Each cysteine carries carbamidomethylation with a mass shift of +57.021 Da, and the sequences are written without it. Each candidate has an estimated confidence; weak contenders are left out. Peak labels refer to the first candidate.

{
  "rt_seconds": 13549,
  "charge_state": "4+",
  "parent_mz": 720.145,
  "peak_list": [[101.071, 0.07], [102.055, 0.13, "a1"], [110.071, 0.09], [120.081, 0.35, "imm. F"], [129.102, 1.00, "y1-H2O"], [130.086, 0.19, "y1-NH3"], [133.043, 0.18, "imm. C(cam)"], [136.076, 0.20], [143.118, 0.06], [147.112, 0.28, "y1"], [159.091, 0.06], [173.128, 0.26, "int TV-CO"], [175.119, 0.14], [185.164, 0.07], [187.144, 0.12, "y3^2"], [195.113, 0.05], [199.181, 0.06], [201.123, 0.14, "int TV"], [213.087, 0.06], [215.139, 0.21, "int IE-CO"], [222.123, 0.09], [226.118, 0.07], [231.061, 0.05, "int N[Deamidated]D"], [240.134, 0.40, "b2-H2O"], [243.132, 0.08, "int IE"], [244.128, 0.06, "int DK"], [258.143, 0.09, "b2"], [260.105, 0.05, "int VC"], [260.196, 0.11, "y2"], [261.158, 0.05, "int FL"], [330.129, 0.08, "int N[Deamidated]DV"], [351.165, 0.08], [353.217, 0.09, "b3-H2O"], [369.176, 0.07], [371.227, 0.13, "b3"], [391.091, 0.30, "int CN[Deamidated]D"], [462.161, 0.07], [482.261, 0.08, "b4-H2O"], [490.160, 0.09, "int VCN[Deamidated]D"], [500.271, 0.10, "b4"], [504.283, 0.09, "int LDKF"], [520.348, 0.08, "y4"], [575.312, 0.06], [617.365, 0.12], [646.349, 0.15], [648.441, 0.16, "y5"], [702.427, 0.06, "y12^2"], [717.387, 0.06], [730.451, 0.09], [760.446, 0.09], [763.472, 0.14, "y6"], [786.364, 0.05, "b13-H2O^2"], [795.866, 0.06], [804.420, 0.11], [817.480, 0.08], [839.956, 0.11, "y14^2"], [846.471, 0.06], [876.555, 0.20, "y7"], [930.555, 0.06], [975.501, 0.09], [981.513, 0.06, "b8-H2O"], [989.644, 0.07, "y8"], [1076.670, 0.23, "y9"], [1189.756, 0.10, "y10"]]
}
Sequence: EKIEKELETVCN[Deamidated]DVLSLLDKFLIK (99%)
PTMs: deamidation on N12 | Formula: C129H217N29O42S | Calculated monoisotopic mass: 2876.5457 Da | Matched intensity: 72% | Taxon: Homo sapiens | Neutral mass: 2876.551 Da | Order not fixed by the main ion series: E1-K2, K5-V10, C11-N12, D13-V14

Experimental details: Species of origin: Homo sapiens. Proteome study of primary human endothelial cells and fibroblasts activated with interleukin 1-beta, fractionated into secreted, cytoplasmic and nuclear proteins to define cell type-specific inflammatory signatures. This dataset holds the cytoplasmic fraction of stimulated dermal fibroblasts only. Experimental condition: material: primary fibroblasts; treatment: interleukin 1-beta; extract: cytoplasmic fraction; method: Q Exactive, data-dependent, label-free. Protein cleavage by trypsin. The peptide ions were fragmented by HCD.